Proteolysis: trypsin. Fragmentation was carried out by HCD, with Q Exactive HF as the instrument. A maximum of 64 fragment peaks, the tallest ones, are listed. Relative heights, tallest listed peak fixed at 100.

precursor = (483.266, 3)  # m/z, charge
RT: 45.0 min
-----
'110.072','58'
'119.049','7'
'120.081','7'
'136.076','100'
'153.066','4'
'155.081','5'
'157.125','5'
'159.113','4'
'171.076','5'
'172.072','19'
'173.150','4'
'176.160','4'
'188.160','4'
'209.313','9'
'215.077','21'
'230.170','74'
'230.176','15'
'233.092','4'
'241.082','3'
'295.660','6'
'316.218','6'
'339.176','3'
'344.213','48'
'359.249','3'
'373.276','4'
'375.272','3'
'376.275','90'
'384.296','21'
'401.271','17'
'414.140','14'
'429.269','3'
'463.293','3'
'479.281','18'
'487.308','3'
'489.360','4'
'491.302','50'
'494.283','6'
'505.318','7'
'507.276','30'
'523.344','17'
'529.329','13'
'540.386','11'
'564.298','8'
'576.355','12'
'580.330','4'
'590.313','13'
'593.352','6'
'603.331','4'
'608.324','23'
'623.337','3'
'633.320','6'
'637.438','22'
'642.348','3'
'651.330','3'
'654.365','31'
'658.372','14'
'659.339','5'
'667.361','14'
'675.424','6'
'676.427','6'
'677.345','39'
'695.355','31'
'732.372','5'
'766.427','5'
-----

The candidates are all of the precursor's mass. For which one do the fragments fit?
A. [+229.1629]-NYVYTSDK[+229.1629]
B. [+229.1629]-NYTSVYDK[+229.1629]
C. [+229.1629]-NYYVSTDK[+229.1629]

Choice B ([+229.1629]-NYTSVYDK[+229.1629]). How many b and y ions does each candidate match? 4 for A, 7 for B and 4 for C.

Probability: 99%
Peak identities: Imm-Y = 136.076 | intact tag = 230.170 | a1 = 316.218 | b1 = 344.213 | y1-17 = 359.249 | y1 = 376.275 | a2 = 479.281 | y2 = 491.302 | b2 = 507.276 | a3 = 580.330 | b3-18 = 590.313 | b3 = 608.324 | y3 = 654.365 | a4 = 667.361 | b4-18 = 677.345 | b4 = 695.355